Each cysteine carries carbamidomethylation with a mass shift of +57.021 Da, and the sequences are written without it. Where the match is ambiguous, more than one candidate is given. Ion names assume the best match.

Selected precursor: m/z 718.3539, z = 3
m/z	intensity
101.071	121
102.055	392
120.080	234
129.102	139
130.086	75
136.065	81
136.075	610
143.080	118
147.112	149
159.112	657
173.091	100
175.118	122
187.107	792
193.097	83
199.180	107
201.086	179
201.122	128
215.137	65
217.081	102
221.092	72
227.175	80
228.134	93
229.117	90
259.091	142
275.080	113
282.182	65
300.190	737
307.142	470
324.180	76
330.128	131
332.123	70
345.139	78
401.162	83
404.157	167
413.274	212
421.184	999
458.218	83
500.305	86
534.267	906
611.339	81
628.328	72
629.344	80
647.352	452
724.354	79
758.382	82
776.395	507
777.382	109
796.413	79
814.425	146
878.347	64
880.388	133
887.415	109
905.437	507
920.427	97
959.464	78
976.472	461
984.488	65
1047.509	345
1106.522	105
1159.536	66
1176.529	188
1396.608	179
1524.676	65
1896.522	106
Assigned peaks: 421.184 (y(3)+); 534.267 (y(4)+); 187.107 (b(2)+); 300.190 (b(3)+); 159.112 (a(2)+); 136.075 (imm Y); 776.395 (y(6)+); 905.437 (y(7)+); 307.142 (y(2)+); 976.472 (y(8)+); 647.352 (y(5)+); 102.055 (imm E); 1047.509 (y(9)+); 413.274 (b(4)+); 201.086 (EA internal); 404.157 (y(3)-NH3+); 147.112 (y(1)+); 814.425 (b(8)+); 259.091 (EE internal); 129.102 (y(1)-H2O+); 330.128 (AEE internal); 201.122 (LS internal); 101.071 (imm Q); 143.080 (AA internal); 275.080 (NC internal); 199.180 (LL-CO internal); 1106.522 (b(10)+); 217.081 (SE internal); 173.091 (EA-CO internal); 228.134 (LN internal); 500.305 (b(5)+); 193.097 (GY-CO internal); 458.218 (LSEQ internal); 401.162 (EAAE internal); 758.382 (y(6)-H2O+); 611.339 (b(6)-H2O+); 227.175 (LL internal); 629.344 (b(6)+); 796.413 (b(8)-H2O+); 345.139 (SEQ internal); 324.180 (y(5)++); 130.086 (y(1)-NH3+); 221.092 (GY internal); 282.182 (b(3)-H2O+)
Top candidate: SVLLSEQGYEAAEEILNCK
Conf.: secure
Molecular formula: C92H149N23O34S | Theoretical neutral mass: 2152.0358 Da | Mass error: +1.9 ppm | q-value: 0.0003 | Taxon: Marchantia polymorpha | Order taken from the database: S1-V2, Q7-G8, Y9-E10

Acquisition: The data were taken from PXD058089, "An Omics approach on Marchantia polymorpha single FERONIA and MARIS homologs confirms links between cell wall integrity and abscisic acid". The material is from Marchantia polymorpha. Conditions of this sample: run type: fraction series; material: thallus with rhizoids; pooled conditions: Tak-1, Tak-2, Mpfer-1, Mpmri-1; extract: strong cation exchange fractionation; fraction: SCX fraction 5. Digestion enzyme: trypsin. The fragmentation method was HCD, and the measurements were made on Q Exactive Plus.